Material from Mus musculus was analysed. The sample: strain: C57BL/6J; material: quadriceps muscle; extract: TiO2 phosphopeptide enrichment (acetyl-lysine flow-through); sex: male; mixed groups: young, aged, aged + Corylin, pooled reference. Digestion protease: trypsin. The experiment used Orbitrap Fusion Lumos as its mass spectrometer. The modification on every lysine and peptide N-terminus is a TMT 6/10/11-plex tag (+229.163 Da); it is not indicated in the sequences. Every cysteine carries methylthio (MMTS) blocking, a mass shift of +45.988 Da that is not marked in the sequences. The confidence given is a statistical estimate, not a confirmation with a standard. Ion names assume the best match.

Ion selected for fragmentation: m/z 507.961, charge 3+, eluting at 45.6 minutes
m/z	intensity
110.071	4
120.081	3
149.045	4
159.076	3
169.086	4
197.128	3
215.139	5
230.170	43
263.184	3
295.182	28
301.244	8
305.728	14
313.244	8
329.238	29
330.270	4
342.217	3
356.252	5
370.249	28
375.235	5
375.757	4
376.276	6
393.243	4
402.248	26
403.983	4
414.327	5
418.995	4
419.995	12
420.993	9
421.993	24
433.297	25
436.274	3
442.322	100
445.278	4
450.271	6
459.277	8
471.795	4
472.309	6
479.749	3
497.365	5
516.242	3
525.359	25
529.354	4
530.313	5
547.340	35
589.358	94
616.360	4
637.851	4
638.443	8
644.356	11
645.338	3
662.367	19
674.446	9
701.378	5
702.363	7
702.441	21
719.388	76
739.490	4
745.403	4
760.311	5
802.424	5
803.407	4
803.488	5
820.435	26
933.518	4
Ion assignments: 159.076 = int TG | 197.128 = int IT-H2O | 215.139 = int IT | 230.170 = cleaved tag | 301.244 = a1 | 329.238 = b1 | 414.327 = a2 | 433.297 = y2 | 442.322 = b2 | 472.309 = int NK | 525.359 = b3-CH4SO | 530.313 = y3-NH3 | 547.340 = y3 | 589.358 = b3 | 638.443 = b4-CH4SO | 644.356 = y4-H2O | 645.338 = y4-NH3 | 662.367 = y4 | 674.446 = a4 | 701.378 = y5-H2O | 702.363 = y5-NH3 | 702.441 = b4 | 719.388 = y5 | 739.490 = b5-CH4SO | 802.424 = y6-H2O | 803.407 = y6-NH3 | 803.488 = b5 | 820.435 = y6 | 933.518 = y7
Call: VIM[Oxidation]ITGDNKG
Reliability: 99%
Intensity explained: 69%
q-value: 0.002
Specificity: one end was not made by the enzyme